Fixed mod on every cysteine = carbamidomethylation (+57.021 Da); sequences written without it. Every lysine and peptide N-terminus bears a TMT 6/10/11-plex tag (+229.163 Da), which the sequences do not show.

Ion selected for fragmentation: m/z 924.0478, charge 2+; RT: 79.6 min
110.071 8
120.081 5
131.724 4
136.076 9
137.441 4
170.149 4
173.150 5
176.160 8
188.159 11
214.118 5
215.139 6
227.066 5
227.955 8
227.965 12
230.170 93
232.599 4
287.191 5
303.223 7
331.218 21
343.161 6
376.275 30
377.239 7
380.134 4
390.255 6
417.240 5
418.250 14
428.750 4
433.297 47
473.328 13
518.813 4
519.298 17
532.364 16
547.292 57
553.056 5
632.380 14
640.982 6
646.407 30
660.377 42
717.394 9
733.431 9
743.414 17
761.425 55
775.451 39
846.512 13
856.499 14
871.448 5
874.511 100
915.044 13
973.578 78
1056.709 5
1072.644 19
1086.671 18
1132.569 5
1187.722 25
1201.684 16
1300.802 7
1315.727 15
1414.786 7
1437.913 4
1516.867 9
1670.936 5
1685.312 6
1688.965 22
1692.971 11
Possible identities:
1) TSELTLVVENVGK (prob. 99%)
Modifications: only the fixed ones; Molecular formula: C76[13C]8H145N17[15N]2O26; Bonds covered: 12 of 12; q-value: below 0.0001; Source protein: DNA-binding protein modulo (mod, P13469); Neutral mass: 1846.081 Da
Labelled peaks:
| m/z | ion |
|---|---|
| 214.118 | int(NV) |
| 215.139 | int(LT) |
| 230.170 | cleaved tag |
| 303.223 | a1 |
| 331.218 | b1 |
| 343.161 | int(VEN) |
| 376.275 | y1 |
| 390.255 | a2 |
| 418.250 | b2 |
| 433.297 | y2 |
| 519.298 | a3 |
| 532.364 | y3 |
| 547.292 | b3 |
| 632.380 | a4 |
| 646.407 | y4 |
| 660.377 | b4 |
| 733.431 | a5 |
| 743.414 | b5-H2O |
| 761.425 | b5 |
| 775.451 | y5 |
| 846.512 | a6 |
| 856.499 | b6-H2O |
| 874.511 | b6 |
| 915.044 | prec-H2O²⁺ |
| 973.578 | b7 |
| 1072.644 | b8 |
| 1086.671 | y8 |
| 1187.722 | y9 |
| 1201.684 | b9 |
| 1300.802 | y10 |
| 1315.727 | b10 |
| 1414.786 | b11 |
| 1516.867 | y12 |

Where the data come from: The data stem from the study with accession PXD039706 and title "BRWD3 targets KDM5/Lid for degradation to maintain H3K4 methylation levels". The sample is from Drosophila melanogaster. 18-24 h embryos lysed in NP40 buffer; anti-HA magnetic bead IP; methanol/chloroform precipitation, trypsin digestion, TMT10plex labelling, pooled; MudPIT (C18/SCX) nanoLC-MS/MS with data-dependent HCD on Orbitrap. Conditions of this sample: material: embryos; time: 18-24 h after egg laying; extract: anti-HA immunoprecipitation; mixed conditions: BRWD3-HA IP and Oregon-R control IP, 3 replicates each. The enzyme used for digestion was trypsin. The fragmentation method was HCD, and the measurements were made on Orbitrap Fusion.